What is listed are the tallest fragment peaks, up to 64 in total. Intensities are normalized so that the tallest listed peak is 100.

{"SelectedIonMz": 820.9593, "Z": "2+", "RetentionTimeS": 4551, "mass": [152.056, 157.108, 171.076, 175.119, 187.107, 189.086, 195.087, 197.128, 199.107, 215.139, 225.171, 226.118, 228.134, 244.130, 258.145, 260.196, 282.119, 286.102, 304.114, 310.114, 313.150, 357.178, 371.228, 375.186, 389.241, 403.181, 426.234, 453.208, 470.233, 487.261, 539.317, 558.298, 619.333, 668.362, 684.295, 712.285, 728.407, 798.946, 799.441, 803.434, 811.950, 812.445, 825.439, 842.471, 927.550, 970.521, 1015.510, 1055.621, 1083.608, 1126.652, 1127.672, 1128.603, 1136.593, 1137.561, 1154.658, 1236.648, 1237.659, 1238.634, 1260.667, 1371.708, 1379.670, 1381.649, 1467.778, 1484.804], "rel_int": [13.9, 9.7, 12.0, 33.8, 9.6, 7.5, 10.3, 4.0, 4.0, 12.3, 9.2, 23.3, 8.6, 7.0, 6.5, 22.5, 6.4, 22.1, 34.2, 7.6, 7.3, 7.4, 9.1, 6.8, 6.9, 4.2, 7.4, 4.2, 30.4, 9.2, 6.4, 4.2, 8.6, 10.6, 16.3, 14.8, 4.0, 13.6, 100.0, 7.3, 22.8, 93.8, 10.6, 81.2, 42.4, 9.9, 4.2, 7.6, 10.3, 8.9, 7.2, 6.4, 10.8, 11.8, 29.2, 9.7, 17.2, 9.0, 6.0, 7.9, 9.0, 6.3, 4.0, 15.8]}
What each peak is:
| m/z | ion |
|---|---|
| 175.119 | y1 +R |
| 487.261 | y4 +PQS |
| 558.298 | y5 +A |
| 728.407 | y7 +GL |
| 799.441 | y8 +A |
| 1015.510 | y10 +TD |
| 1128.603 | y11 +L |
| 1371.708 | y14 +GSV |
| 1484.804 | y15 +L |
| 842.471 | b8 |
| 970.521 | b10 +AG |
| 1083.608 | b11 +L |
| 1154.658 | b12 +A |
| 157.108 | y1-18 |
| 470.233 | y4-17 |
| 1467.778 | y15-17 |
| 825.439 | b8-17 |
| 1055.621 | a11 |
| 1126.652 | a12 |
| 811.950 | parent-18^2 |
| 812.445 | parent-17^2 |
| 187.107 | internal-SV |
| 197.128 | internal-LT-18 |
| 215.139 | internal-LT |
| 226.118 | internal-PQ |
| 244.130 | internal-GSV |
| 258.145 | internal-LGS |
| 313.150 | internal-PQS |
| 357.178 | internal-DAGL |
Hits:
* RLGSVLTDAGLAPQSR 99%
Mods: none | Calculated mass: 1639.9006 Da | Backbone bonds with an ion: 10 of 15 | Protein: 3-methylmercaptopropionyl-CoA ligase (dmdB, Q5LRT0) | Residues whose order the peaks leave open: G3-V5, T7-D8, P13-S15

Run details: The study covers Alteromonas macleodii and Ruegeria pomeroyi DSS-3. The sample: strain: DSS-3; material: cells; medium: glucose + acetate. enzyme=trypsin. The instrument used was Orbitrap Fusion.